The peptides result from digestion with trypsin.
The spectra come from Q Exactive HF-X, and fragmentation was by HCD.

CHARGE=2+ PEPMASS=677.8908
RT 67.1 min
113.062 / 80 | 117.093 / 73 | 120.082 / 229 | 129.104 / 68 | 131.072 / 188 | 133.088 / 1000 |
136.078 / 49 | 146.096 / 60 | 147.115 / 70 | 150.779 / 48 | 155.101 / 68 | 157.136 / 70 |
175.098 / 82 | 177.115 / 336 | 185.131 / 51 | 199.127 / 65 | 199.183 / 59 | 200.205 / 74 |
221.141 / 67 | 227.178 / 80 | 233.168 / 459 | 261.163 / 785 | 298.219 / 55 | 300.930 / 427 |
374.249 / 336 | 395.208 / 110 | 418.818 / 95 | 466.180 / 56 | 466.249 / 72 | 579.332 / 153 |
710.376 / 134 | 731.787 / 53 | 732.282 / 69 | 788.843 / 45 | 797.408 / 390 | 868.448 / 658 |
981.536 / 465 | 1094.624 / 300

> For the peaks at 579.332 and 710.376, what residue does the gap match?
The difference is 131.044, which corresponds to methionine (M), residue mass 131.040.

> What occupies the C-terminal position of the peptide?
Arginine, written R.

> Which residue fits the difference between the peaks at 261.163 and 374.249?
It works out to 113.086, which fits leucine or isoleucine (L/I) (residue mass 113.084).

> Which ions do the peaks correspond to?
y3 +GYR: 395.208
y4 +A: 466.249
y5 +L: 579.332
y6 +M: 710.376
y7 +S: 797.408
y8 +A: 868.448
y9 +L: 981.536
y10 +L: 1094.624
b2 +LF: 261.163
b3 +L: 374.249
a2: 233.168
int LA-CO: 157.136
int LA: 185.131
int LL-CO: 199.183
int LL: 227.178
int LLA: 298.219
immonium F: 120.082
immonium Y: 136.078

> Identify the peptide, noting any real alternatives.
LFLLASMLAGYR
Certainty: very high

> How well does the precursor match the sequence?
Theory gives m/z 677.8812; the error is then +14.1 ppm.

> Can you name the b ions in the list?
b2 and b3.

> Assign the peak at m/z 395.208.
The m/z 395.208 peak is y3, meaning the last 3 residues (GYR), charge 1+.